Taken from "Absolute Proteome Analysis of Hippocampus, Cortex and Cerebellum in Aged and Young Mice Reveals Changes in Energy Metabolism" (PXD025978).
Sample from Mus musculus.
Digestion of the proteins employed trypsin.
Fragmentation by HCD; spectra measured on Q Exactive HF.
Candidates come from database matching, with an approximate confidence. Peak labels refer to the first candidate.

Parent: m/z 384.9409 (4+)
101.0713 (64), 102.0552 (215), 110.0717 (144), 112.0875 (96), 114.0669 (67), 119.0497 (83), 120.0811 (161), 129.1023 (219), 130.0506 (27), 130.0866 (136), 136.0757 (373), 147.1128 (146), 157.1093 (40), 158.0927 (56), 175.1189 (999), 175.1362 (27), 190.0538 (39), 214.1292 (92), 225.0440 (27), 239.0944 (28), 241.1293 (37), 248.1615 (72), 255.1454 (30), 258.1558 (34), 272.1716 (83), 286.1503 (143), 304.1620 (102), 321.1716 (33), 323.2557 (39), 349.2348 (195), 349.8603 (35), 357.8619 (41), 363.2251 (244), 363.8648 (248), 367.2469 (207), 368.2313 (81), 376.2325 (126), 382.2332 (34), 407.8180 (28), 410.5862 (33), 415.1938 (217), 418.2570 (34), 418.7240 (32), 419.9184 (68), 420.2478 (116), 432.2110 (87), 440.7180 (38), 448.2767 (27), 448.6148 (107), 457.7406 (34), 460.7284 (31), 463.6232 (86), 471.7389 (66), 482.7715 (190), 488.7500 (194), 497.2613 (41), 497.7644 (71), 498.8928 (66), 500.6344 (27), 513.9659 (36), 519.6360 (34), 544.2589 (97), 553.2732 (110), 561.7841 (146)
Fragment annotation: 175.1189 y1 | 304.1620 y2 | 440.7180 y6(2+) | 497.2613 y7(2+) | 561.7841 y8(2+) | 286.1503 b2 | 415.1938 b3 | 471.7389 b7(2+) | 553.2732 b8(2+) | 157.1093 y1-18 | 158.0927 y1-17 | 432.2110 y6-17(2+) | 488.7500 y7-17(2+) | 544.2589 b8-18(2+) | 258.1558 a2 | 101.0713 immonium Q | 102.0552 immonium E | 112.0875 immonium R-17 | 136.0757 immonium Y
Proposed sequence: REEELREYQER
Match confidence: confident, 99%
Other candidates: -
Molecular formula: C63H101N21O24
Share of listed intensity explained: 46%
Cleavages seen: 8 of 10
Protein: Eukaryotic translation initiation factor 3 subunit A (Eif3a, P23116)
Neutral mass: 1535.734 Da
Stretches of unproven order: R1-E2, R6-E7